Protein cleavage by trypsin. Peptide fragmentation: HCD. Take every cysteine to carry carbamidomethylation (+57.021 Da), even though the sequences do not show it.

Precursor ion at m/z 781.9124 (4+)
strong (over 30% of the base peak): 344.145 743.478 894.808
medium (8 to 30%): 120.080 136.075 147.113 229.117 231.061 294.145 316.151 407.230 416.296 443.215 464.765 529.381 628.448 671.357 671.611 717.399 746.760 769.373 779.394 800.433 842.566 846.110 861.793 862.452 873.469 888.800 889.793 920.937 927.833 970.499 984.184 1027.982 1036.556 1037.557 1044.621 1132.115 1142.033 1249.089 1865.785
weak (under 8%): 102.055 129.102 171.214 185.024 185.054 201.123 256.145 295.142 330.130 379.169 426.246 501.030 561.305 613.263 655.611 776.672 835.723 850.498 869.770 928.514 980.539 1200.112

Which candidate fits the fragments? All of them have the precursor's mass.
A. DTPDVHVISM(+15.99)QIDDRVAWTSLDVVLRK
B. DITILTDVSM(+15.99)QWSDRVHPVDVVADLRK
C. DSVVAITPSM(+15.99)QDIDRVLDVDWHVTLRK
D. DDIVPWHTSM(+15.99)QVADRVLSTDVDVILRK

D, namely DDIVPWHTSM(+15.99)QVADRVLSTDVDVILRK. A count of matched b and y ions gives 3 for A, 4 for B, 2 for C and 16 for D.

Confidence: 99%
Fragment annotation: y23^3+ at 894.808 | b3 at 344.145 | y6 at 743.478 | y24^3+ at 927.833 | y18^2+ at 1037.557 | y21^3+ at 800.433 | b2 at 231.061 | b20^2+ at 1142.033 | y1 at 147.113 | y4 at 529.381 | y5 at 628.448 | b4 at 443.215 | y22^3+ at 862.452 | b22^2+ at 1249.089 | int(DI) at 229.117 | a3 at 316.151 | y3 at 416.296 | y15^2+ at 850.498 | y1-H2O at 129.102 | int(LS) at 201.123 | int(DVD) at 330.130